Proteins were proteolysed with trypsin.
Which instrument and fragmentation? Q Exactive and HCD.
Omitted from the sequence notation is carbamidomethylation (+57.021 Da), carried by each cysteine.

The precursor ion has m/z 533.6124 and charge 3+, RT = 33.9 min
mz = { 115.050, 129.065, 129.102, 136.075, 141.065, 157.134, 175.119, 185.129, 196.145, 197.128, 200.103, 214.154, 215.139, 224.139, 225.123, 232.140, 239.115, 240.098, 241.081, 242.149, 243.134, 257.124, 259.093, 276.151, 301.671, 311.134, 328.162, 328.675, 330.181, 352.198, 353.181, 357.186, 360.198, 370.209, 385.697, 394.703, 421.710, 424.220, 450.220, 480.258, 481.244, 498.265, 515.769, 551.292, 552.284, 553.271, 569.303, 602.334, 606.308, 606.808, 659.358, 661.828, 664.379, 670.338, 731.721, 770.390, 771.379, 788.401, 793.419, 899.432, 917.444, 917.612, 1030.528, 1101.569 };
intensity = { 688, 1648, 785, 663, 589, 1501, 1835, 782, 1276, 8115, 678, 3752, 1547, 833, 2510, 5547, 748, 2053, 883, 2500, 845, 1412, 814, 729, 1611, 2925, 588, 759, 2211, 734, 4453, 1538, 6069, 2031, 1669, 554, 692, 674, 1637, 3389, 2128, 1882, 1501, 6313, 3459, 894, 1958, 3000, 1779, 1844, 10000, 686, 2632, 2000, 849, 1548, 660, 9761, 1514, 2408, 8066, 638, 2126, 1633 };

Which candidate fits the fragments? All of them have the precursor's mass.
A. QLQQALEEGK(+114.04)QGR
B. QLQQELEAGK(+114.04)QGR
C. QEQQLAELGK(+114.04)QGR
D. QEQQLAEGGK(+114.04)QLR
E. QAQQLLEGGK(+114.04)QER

A fits best.

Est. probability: 0.99
Peak assignments: 175.12 -> y1; 232.14 -> y2; 360.20 -> y3; 602.33 -> y4; 301.67 -> y4^2; 659.36 -> y5; 330.18 -> y5^2; 788.40 -> y6; 394.70 -> y6^2; 917.44 -> y7; 1030.53 -> y8; 515.77 -> y8^2; 1101.57 -> y9; 551.29 -> y9^2; 242.15 -> b2; 370.21 -> b3; 498.27 -> b4; 569.30 -> b5; 770.39 -> y6-H2O; 771.38 -> y6-NH3; 385.70 -> y6-H2O^2; 899.43 -> y7-H2O; 450.22 -> y7-H2O^2; 606.31 -> y10-H2O^2; 606.81 -> y10-NH3^2; 670.34 -> y11-H2O^2; 224.14 -> b2-H2O; 225.12 -> b2-NH3; 352.20 -> b3-H2O; 353.18 -> b3-NH3; 480.26 -> b4-H2O; 481.24 -> b4-NH3; 552.28 -> b5-NH3; 664.38 -> b6-H2O; 793.42 -> b7-H2O; 214.15 -> a2; 157.13 -> AL-CO internal; 185.13 -> AL internal; 200.10 -> QA internal; 215.14 -> LE-CO internal; 241.08 -> EE-H2O internal; 243.13 -> LE internal; 257.12 -> QQ internal; 259.09 -> EE internal; 328.16 -> QQA internal